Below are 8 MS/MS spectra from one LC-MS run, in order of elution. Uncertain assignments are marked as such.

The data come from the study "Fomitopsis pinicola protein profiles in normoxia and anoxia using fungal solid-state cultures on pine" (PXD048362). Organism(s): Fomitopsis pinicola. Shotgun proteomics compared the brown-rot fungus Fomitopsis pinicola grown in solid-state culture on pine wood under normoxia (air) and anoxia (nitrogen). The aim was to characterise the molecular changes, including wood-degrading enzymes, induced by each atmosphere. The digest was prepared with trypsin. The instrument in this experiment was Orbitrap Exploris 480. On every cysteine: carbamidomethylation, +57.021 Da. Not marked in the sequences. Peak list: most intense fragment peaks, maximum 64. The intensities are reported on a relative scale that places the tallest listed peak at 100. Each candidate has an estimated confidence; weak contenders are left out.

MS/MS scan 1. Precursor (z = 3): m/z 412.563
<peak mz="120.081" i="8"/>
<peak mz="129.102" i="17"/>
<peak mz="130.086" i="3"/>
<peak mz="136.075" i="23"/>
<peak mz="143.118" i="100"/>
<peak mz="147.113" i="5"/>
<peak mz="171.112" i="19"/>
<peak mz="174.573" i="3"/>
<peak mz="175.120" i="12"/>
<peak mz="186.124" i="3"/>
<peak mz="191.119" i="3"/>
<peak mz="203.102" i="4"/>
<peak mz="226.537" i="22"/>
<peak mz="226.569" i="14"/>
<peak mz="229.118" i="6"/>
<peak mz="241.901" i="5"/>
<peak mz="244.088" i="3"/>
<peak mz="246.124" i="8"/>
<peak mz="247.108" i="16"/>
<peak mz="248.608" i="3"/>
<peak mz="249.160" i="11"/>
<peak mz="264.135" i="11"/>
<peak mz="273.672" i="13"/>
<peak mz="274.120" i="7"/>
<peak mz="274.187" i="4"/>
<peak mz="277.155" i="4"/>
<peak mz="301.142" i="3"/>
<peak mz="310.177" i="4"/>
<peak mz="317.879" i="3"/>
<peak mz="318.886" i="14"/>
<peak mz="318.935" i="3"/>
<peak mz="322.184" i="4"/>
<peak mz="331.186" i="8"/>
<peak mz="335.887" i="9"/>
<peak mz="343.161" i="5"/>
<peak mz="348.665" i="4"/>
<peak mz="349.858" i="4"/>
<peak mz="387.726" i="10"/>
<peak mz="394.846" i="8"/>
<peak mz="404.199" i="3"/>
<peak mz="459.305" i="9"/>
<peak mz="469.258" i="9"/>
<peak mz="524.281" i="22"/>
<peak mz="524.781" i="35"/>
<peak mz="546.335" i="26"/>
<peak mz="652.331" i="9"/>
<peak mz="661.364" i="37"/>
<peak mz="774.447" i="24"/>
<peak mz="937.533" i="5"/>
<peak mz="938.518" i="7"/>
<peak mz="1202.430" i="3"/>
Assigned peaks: y1 at 175.120, y2 at 274.187, y4 at 459.305, y5 at 546.335, y5^2+ at 273.672, y6 at 661.364, y6^2+ at 331.186, y7 at 774.447, y7^2+ at 387.726, y8^2+ at 469.258, b2 at 171.112, y6-H2O^2+ at 322.184, y9-H2O^2+ at 524.281, y9-NH3^2+ at 524.781, a2 at 143.118, internal GK at 186.124, internal LD at 229.118, internal YL-CO at 249.160, internal YL at 277.155, Y immonium at 136.075
Possible sequences:
#1 AVQYLDSGKVR (confident, 99%)

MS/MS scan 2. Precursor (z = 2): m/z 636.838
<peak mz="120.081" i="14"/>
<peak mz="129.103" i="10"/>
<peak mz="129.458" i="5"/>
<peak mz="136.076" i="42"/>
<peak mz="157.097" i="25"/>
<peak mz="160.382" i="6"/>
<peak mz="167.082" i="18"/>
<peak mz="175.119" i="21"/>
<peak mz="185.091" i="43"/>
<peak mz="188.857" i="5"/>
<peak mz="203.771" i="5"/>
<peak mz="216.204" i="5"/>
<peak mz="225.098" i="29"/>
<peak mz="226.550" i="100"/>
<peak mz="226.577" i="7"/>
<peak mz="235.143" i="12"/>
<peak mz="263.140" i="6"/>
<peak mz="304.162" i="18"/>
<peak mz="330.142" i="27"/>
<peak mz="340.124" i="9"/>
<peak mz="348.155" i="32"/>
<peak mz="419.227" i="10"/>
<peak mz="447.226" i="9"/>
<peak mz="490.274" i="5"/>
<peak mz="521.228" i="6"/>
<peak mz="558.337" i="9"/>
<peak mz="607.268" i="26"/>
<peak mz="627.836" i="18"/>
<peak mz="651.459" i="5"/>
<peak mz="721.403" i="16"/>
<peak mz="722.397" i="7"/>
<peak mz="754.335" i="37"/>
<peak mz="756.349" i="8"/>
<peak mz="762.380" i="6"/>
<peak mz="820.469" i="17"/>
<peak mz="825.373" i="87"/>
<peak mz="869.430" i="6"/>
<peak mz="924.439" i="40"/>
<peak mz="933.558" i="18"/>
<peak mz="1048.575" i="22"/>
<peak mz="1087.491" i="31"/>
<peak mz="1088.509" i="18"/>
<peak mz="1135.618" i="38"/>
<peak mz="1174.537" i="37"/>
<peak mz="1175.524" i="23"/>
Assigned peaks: y1 at 175.119, y5 at 558.337, y6 at 721.403, y7 at 820.469, y8 at 933.558, y9 at 1048.575, y10 at 1135.618, b2 at 225.098, b3 at 340.124, prec-H2O^2+ at 627.836, Y immonium at 136.076
Possible sequences:
#1 HSDIVYNLVGR (confident, 99%)

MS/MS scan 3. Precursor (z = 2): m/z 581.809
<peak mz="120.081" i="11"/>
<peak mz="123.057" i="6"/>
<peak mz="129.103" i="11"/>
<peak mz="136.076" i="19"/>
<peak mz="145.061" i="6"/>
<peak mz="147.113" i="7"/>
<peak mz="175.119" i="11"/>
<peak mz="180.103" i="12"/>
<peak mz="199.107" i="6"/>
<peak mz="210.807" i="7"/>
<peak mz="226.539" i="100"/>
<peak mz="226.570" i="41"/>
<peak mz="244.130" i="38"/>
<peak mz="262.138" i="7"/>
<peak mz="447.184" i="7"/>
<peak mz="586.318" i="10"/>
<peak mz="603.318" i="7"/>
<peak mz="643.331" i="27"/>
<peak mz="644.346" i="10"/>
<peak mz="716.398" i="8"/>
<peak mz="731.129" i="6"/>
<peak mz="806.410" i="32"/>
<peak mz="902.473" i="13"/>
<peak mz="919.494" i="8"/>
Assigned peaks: y1 at 147.113, y2 at 262.138, y6 at 586.318, y8 at 806.410, y9 at 919.494, b2 at 145.061, b3 at 244.130, y1-H2O at 129.103, y9-NH3 at 902.473, Y immonium at 136.076
Possible sequences:
#1 SGVLYGGGPLDK (confident, 99%)

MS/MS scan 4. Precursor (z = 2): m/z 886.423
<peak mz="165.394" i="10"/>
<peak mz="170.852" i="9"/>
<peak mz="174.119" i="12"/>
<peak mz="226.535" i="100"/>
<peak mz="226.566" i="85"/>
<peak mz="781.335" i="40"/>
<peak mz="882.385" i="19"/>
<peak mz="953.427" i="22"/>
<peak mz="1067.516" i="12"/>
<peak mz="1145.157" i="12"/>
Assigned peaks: y7 at 781.335, y8 at 882.385, y9 at 953.427
Possible sequences:
#1 IGGVESYIATPSGDYDK (possible, 60%)
#2 none of these (possible, 40%)

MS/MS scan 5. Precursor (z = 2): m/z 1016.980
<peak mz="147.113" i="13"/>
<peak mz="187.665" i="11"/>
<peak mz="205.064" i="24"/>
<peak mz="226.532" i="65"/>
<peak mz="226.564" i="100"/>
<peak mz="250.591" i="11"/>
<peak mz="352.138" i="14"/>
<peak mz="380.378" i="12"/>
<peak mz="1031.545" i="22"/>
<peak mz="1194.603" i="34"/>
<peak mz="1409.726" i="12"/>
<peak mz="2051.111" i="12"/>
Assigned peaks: y1 at 147.113, y9 at 1031.545, y10 at 1194.603, b2 at 205.064, b3 at 352.138
Possible sequences:
#1 GM[+15.9949]FASDTIYSDLNVDQIK (probable, 90%)

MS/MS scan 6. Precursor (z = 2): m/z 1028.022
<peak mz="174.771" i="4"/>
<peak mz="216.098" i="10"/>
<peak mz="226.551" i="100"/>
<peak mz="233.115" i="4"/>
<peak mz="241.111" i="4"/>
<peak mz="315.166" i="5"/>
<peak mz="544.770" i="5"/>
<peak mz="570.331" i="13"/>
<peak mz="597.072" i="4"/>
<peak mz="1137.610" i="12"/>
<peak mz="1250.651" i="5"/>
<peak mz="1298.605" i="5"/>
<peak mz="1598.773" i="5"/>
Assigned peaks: y5 at 570.331, y10 at 1137.610, y14 at 1598.773, b2 at 216.098, b3 at 315.166
Possible sequences:
#1 TNVAACTSIGSFYLPQIGR (probable, 90%)

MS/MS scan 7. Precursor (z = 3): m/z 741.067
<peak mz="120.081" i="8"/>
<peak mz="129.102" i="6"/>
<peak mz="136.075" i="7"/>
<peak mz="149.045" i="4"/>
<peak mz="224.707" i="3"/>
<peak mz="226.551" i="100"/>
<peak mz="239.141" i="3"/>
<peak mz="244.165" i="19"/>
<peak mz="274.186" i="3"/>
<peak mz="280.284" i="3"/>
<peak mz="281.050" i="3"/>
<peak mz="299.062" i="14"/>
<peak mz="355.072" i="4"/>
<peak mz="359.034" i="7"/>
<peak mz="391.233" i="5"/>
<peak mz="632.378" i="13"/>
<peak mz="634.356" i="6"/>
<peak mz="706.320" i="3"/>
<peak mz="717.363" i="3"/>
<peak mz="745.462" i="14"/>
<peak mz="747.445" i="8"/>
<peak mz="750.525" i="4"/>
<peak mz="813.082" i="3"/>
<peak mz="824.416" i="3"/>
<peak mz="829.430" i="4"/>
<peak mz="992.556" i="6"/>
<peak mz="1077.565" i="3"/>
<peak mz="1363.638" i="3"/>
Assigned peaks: y2 at 244.165, y3 at 391.233, y6 at 632.378, y7 at 745.462, b6 at 634.356, b7 at 747.445, b11 at 1077.565, b14 at 1363.638, y1-H2O at 129.102, F immonium at 120.081
Possible sequences:
#1 KLSSAFLTDGGNDGLLGLAFPK (probable, 90%)

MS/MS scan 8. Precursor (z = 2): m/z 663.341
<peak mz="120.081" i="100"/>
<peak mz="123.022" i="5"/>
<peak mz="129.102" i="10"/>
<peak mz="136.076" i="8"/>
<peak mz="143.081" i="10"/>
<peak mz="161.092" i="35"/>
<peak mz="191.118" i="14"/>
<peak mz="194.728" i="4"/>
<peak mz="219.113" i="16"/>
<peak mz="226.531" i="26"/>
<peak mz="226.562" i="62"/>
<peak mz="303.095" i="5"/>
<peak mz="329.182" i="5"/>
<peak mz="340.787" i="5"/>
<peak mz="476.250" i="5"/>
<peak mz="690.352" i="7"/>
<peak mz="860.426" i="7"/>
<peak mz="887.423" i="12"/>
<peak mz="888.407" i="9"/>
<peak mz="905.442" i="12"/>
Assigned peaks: y2 at 161.092, b2 at 143.081, b7 at 690.352, b9 at 905.442, b9-H2O at 887.423, b9-NH3 at 888.407, internal FA-CO at 191.118, internal FA at 219.113, internal LNT at 329.182, internal TFLN at 476.250, F immonium at 120.081
Possible sequences:
#1 AAGETFLNTLFAA (probable, 90%)